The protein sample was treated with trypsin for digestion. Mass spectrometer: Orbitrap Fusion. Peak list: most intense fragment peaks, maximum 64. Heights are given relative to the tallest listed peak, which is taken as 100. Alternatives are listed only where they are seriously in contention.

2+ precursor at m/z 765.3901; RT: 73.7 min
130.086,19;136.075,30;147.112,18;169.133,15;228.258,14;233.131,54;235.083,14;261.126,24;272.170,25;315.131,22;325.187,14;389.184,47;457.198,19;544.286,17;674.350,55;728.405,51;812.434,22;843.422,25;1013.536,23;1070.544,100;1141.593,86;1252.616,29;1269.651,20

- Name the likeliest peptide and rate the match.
  * M[+15.9949]LQAGGLDAISANPR [0.99]

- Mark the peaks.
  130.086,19 n/a;136.075,30 n/a;147.112,18 n/a;169.133,15 n/a;228.258,14 n/a;233.131,54 a2+;235.083,14 n/a;261.126,24 b2+;272.170,25 y2+;315.131,22 n/a;325.187,14 b3-CH4SO+;389.184,47 b3+;457.198,19 n/a;544.286,17 y5+;674.350,55 n/a;728.405,51 y7+;812.434,22 n/a;843.422,25 y8+;1013.536,23 y10+;1070.544,100 y11+;1141.593,86 y12+;1252.616,29 y13-NH3+;1269.651,20 y13+

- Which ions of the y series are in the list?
  y2, y5, y7, y8, y10, y11, y12 and y13.